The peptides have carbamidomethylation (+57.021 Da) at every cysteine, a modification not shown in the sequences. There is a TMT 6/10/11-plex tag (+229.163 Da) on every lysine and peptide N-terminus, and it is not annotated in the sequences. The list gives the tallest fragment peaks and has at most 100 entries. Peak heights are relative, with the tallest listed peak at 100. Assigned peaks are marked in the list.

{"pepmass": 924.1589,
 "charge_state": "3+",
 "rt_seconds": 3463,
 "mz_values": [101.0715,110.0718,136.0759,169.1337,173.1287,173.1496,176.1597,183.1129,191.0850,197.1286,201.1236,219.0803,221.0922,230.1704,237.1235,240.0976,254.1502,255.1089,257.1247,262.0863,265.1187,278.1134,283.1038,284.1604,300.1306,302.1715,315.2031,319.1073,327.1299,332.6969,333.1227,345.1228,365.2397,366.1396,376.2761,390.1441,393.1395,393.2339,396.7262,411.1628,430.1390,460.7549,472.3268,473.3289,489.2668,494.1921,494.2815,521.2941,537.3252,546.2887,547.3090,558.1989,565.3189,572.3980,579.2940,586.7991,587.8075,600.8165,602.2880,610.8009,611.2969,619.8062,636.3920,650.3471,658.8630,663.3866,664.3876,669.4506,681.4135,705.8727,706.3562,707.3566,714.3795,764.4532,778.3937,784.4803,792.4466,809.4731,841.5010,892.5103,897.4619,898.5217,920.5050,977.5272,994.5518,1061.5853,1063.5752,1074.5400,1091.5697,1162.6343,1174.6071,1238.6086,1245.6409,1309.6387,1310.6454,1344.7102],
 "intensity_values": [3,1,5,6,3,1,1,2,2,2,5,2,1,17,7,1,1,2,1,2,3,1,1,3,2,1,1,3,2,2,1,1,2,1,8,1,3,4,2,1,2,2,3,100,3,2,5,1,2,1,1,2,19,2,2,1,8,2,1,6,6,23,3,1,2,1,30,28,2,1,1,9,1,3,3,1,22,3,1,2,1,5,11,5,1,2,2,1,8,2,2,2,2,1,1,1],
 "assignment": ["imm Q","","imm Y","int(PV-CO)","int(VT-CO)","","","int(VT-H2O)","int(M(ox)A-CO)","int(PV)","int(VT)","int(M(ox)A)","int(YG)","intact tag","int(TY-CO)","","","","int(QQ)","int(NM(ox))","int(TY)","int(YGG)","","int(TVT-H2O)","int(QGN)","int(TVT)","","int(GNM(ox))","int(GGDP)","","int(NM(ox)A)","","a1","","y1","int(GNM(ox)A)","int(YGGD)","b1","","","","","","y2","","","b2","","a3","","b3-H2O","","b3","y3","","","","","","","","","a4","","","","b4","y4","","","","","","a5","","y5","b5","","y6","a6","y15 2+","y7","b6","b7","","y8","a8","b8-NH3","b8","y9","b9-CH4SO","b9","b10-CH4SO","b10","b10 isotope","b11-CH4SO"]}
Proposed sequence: YTAVQQGNM(ox)AVTVTYGGDPVPK [very high, 99%]
Modifications: oxidation on M9; Theoretical neutral mass: 2769.4413 Da; Matched intensity: 76%; Backbone bonds with an ion: 19 of 21; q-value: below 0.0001; Protein match: Filamin-C (Flnc, Q8VHX6); Residues: 933-954; Taxon: Mus musculus

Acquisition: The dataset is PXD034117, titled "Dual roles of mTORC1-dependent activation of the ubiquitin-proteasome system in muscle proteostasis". Taxonomy: Mus musculus. Experimental condition: material: skeletal muscle. The proteins were cleaved with trypsin. Instrument for these spectra: Q Exactive HF.